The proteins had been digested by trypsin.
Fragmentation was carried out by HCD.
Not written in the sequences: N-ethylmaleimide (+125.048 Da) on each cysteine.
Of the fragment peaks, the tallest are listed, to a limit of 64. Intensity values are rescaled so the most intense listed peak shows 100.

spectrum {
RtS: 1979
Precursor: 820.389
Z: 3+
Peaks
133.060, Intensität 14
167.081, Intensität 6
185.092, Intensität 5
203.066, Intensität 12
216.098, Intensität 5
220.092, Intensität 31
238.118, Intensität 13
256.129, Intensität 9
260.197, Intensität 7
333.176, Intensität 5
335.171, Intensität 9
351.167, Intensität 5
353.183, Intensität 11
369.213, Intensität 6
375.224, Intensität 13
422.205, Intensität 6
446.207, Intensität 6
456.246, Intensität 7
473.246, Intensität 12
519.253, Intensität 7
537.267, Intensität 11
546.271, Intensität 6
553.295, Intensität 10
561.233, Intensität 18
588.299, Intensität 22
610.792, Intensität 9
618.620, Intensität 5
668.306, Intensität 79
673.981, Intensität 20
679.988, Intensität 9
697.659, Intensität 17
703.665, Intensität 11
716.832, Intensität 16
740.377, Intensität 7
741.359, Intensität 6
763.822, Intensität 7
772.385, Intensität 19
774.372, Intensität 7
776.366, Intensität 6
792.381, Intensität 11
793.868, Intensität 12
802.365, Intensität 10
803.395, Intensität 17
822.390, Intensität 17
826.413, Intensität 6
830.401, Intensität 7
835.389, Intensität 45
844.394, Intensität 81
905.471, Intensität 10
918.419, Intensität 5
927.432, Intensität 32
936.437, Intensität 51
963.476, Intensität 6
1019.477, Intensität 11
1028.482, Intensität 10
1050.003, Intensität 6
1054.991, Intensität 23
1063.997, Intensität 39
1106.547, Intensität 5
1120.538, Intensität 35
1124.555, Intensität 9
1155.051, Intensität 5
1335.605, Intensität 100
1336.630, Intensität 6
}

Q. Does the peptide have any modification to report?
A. The answer is no.

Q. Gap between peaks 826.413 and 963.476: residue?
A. The interval measures 137.063 and matches histidine (H), residue mass 137.059.

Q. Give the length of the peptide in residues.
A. A total of 24 residues.

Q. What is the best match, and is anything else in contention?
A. RGSTAPQQHQEDPPGTPSPSALSN, secure

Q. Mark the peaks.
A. 1335.605 (b12+), 844.394 (b16++), 668.306 (b12++), 936.437 (b18++), 835.389 (b16-H2O++), 1063.997 (b21++), 1120.538 (b22++), 927.432 (b18-H2O++), 220.092 (y2+), 1054.991 (b21-H2O++), 588.299 (y6+), 772.385 (y8+), 716.832 (b13++), 133.060 (y1+), 238.118 (internal PGT-H2O), 473.246 (b5+), 203.066 (y2-NH3+), 793.868 (b15++), 537.267 (b10-H2O++), 1019.477 (b20-H2O++), 353.183 (internal PPGT), 553.295 (internal PSPSAL), 1028.482 (b20++), 1124.555 (y12+), 610.792 (b11++), 256.129 (internal PGT), 456.246 (internal PSALS), 963.476 (b9+), 826.413 (b8+), 167.081 (internal PS-H2O), 369.213 (internal PSAL), 546.271 (b10++), 1155.051 (b23-H2O++), 333.176 (y3+), 1106.547 (y12-H2O+), 185.092 (internal PS)

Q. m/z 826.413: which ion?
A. The ion b8+ gives the peak at m/z 826.413; it corresponds to the first 8 residues (RGSTAPQQ), charge 1+.

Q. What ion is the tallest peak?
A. mz=1335.605; ion=b12+; description=the first 12 residues (RGSTAPQQHQED), charge 1+

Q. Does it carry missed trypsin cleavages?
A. 1, located after R1.

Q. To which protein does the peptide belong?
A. BY PROTMAP: gi|472586646|gb|EMS24165.1| arrestin/PY protein 1 [Rhodosporidium toruloides NP11] gi|647398058|emb|CDR41665.1| RHTO0S06e03994g1_1 [Rhodosporidium toruloides] (FGENESH: predicted gene_3.343, A0A0K3CFP9, Rhodotorula toruloides), residues 682 to 705.